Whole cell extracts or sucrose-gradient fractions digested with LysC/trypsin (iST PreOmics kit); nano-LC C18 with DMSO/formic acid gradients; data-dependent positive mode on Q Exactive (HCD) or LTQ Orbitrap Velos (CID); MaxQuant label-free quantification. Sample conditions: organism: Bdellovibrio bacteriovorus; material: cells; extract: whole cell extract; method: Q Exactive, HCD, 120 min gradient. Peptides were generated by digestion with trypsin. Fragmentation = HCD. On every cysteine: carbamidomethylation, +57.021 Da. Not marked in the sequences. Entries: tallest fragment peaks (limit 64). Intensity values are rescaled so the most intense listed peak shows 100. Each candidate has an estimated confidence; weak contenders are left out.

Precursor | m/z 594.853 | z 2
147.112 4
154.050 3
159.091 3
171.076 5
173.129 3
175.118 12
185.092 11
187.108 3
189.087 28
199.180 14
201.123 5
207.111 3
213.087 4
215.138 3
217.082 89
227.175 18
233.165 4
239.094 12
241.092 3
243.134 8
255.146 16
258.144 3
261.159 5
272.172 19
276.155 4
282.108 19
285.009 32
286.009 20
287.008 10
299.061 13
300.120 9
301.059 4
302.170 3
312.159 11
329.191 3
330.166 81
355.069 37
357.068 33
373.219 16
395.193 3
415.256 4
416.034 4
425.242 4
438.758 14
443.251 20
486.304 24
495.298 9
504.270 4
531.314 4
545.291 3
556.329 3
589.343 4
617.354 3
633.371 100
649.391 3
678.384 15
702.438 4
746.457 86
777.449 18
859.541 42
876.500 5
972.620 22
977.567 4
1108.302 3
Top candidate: SELLIFLTPR, high, 99%
Modified residues: none
Chemical formula: C56H93N13O15
Calculated mass: 1187.6914 Da
Cleavages seen: 8 of 9
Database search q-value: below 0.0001
Taxon: Bdellovibrio bacteriovorus
Precursor neutral mass: 1187.691 Da
Order not shown by the fragments: S1-E2
Annotated peaks: 175.118: y1, 272.172: y2, 373.219: y3, 486.304: y4, 633.371: y5, 746.457: y6, 859.541: y7, 972.620: y8, 217.082: b2, 330.166: b3, 443.251: b4, 556.329: b5, 255.146: y2-NH3, 312.159: b3-H2O, 425.242: b4-H2O, 189.087: a2, 302.170: a3, 415.256: a4, 199.180: internal LL-CO, 215.138: internal LT, 227.175: internal LL, 233.165: internal IF-CO, 243.134: internal EL, 261.159: internal IF